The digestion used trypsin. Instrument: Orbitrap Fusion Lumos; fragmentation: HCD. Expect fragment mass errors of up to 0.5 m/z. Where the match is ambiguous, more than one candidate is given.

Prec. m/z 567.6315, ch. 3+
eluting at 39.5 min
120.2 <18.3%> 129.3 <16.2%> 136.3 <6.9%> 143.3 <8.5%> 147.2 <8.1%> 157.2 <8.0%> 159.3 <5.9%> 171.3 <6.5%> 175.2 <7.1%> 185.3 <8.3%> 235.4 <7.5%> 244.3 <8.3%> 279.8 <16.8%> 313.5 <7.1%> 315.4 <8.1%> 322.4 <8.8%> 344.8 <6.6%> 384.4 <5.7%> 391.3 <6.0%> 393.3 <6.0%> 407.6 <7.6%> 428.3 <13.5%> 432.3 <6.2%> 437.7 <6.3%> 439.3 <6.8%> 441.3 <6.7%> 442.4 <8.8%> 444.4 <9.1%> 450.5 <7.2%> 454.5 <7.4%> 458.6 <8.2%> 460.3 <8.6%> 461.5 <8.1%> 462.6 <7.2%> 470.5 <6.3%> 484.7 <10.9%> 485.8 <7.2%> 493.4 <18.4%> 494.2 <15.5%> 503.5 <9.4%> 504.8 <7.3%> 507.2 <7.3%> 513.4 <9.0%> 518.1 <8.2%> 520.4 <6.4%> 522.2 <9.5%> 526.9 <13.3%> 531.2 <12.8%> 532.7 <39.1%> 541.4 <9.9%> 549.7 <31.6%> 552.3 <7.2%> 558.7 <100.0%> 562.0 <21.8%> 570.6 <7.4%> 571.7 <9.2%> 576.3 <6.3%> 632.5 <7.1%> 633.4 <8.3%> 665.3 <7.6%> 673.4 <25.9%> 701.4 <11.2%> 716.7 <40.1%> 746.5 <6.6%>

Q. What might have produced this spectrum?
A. KQGVGVFPSQDPAQSR
Assignment confidence: 99%
Could also be: nothing close

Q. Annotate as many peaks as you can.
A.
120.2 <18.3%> [Imm-F] 129.3 <16.2%> [b2++] 136.3 <6.9%> [?] 143.3 <8.5%> [?] 147.2 <8.1%> [?] 157.2 <8.0%> [?] 159.3 <5.9%> [?] 171.3 <6.5%> [?] 175.2 <7.1%> [?] 185.3 <8.3%> [?] 235.4 <7.5%> [?] 244.3 <8.3%> [y2-H2O+] 279.8 <16.8%> [?] 313.5 <7.1%> [?] 315.4 <8.1%> [?] 322.4 <8.8%> [?] 344.8 <6.6%> [?] 384.4 <5.7%> [?] 391.3 <6.0%> [?] 393.3 <6.0%> [?] 407.6 <7.6%> [b8++] 428.3 <13.5%> [?] 432.3 <6.2%> [?] 437.7 <6.3%> [?] 439.3 <6.8%> [?] 441.3 <6.7%> [?] 442.4 <8.8%> [?] 444.4 <9.1%> [?] 450.5 <7.2%> [?] 454.5 <7.4%> [?] 458.6 <8.2%> [?] 460.3 <8.6%> [?] 461.5 <8.1%> [?] 462.6 <7.2%> [?] 470.5 <6.3%> [b5+] 484.7 <10.9%> [?] 485.8 <7.2%> [?] 493.4 <18.4%> [y9++] 494.2 <15.5%> [?] 503.5 <9.4%> [?] 504.8 <7.3%> [?] 507.2 <7.3%> [?] 513.4 <9.0%> [?] 518.1 <8.2%> [?] 520.4 <6.4%> [?] 522.2 <9.5%> [?] 526.9 <13.3%> [?] 531.2 <12.8%> [?] 532.7 <39.1%> [?] 541.4 <9.9%> [?] 549.7 <31.6%> [?] 552.3 <7.2%> [?] 558.7 <100.0%> [y5+] 562.0 <21.8%> [prec-H2O+++] 570.6 <7.4%> [?] 571.7 <9.2%> [?] 576.3 <6.3%> [?] 632.5 <7.1%> [?] 633.4 <8.3%> [?] 665.3 <7.6%> [?] 673.4 <25.9%> [?] 701.4 <11.2%> [?] 716.7 <40.1%> [b7+] 746.5 <6.6%> [?]

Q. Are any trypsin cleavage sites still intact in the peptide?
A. The number of missed sites is 1: after K1.

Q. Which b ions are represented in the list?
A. b2, b5, b7 and b8.